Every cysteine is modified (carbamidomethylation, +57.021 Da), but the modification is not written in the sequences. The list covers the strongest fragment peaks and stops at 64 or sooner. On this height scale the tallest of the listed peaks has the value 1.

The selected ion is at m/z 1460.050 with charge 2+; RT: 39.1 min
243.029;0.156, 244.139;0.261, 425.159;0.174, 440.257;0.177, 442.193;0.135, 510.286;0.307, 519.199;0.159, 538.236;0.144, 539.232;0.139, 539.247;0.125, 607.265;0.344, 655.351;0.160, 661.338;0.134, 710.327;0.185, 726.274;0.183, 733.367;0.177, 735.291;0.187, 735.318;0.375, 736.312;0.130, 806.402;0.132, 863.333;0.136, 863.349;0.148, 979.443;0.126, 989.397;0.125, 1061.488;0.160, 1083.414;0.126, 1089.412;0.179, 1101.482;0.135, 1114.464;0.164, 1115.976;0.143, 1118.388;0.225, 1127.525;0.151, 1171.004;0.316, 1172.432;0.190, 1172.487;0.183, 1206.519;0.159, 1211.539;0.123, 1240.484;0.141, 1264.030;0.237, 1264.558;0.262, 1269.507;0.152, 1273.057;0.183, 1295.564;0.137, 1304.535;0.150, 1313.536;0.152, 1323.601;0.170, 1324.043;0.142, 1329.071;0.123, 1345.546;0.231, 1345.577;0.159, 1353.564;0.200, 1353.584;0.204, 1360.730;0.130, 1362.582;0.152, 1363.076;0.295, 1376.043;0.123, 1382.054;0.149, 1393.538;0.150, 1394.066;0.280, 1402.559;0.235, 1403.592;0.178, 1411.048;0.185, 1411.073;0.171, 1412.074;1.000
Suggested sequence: S(ph)RT(ph)LSQSS(ph)ESGTLSSGPPGHTMEVSC
Probability correct: 20%
Competing matches: S(ph)RTLSQSS(ph)ES(ph)GTLSSGPPGHTMEVSC (prob. 20%); SRT(ph)LS(ph)QSS(ph)ESGTLSSGPPGHTMEVSC (prob. 10%)
Localization is not certain.
Annotation for the first candidate: 607.265 (b5-H3PO4), 726.274 (y6), 735.318 (b6-H3PO4), 863.333 (y7), 1114.464 (y10), 1118.388 (b9-H3PO4), 1240.484 (y12-H2O), 1345.546 (y13), 1411.073 (precursor-H3PO4²⁺)

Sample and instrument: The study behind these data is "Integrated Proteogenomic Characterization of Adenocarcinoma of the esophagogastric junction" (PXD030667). The origin of the sample is Homo sapiens. The digesting enzyme was trypsin. Recorded on autoflex.